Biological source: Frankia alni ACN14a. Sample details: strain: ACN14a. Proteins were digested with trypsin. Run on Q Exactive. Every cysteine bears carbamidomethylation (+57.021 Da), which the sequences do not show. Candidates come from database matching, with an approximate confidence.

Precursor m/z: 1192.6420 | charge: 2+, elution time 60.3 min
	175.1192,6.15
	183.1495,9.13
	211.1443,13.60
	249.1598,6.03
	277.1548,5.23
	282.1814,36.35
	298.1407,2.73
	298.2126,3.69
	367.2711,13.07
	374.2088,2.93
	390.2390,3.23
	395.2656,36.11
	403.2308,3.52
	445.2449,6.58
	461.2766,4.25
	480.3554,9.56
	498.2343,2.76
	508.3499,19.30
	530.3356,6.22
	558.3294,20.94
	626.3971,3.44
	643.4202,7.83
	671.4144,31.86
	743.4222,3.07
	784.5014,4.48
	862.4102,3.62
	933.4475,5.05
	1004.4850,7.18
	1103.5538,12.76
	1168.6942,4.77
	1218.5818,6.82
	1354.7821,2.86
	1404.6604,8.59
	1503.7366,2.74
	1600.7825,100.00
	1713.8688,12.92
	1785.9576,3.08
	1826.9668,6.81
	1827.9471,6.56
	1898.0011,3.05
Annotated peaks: 175.12 = y1, 403.23 = y3, 862.41 = y7, 933.45 = y8, 1004.49 = y9, 1103.55 = y10, 1218.58 = y11, 1404.66 = y12, 1503.74 = y13, 1600.78 = y14, 1713.87 = y15, 1826.97 = y16, 1898.00 = y17, 277.15 = b2, 374.21 = b3, 558.33 = b5, 671.41 = b6, 784.50 = b7, 249.16 = a2, 530.34 = a5, 643.42 = a6, 183.15 = int IP-CO, 211.14 = int IP, 282.18 = int PLA, 298.21 = int LAL, 395.27 = int IPLA, 498.23 = int PVWD, 508.35 = int PLALL
Possible sequences:
#1 YIPLALLPVWDVAACVAEVER - firm
Formula: C111H174N26O30S | Calculated mass: 2383.2610 Da | Intensity explained: 86% | Bonds covered: 15 of 20 | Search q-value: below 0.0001 | Protein match: Amidohydrolase-related domain-containing protein (FRAAL3131, Q0RL30) | Precursor neutral mass: 2383.269 Da